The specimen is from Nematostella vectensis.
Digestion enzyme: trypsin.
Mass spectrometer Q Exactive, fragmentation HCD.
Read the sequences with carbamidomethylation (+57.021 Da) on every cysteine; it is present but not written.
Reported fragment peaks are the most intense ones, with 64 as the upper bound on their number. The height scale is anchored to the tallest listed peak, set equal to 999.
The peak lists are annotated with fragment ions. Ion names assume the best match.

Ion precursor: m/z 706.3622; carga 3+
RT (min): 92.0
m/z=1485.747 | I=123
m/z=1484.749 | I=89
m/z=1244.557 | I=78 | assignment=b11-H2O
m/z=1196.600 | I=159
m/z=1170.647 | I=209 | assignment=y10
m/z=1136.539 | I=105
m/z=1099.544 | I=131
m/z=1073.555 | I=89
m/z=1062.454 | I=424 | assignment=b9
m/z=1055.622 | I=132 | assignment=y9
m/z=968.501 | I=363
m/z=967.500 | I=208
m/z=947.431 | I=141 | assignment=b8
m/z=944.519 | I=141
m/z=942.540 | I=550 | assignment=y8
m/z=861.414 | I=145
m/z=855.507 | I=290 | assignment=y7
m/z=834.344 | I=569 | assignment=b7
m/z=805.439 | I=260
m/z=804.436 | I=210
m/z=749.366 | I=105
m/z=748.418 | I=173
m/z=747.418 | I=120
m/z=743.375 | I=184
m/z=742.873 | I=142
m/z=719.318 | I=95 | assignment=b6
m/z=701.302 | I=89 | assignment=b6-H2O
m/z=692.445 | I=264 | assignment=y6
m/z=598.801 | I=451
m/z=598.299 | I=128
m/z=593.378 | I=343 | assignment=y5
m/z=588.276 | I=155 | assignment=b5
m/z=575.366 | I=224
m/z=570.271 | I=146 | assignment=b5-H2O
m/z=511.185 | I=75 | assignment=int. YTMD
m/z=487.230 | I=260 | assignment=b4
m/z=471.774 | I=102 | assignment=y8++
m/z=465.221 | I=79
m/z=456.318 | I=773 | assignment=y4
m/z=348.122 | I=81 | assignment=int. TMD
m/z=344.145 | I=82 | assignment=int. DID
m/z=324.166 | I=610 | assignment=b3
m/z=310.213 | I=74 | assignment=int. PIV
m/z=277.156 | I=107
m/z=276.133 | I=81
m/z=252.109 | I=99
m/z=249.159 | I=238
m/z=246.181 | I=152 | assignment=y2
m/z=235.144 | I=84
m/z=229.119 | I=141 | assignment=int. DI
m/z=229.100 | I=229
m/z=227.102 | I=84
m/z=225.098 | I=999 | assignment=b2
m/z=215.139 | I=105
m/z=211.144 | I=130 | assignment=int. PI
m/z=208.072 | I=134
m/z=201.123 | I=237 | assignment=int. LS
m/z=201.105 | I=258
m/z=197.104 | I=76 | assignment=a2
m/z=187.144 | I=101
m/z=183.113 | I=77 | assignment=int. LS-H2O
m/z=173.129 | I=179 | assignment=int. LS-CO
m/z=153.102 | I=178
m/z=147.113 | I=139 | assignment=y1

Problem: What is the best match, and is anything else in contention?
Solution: SHVYTMDIDLSYVHPIVK (99%)

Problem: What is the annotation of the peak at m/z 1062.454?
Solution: The peak at m/z 1062.454 is assigned to b9, which represents the first 9 residues (SHVYTMDID), charge 1+.

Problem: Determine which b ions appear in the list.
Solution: b2, b3, b4, b5, b6, b7, b8 and b9.

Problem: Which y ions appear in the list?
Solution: y1, y2, y4, y5, y6, y7, y8, y9 and y10.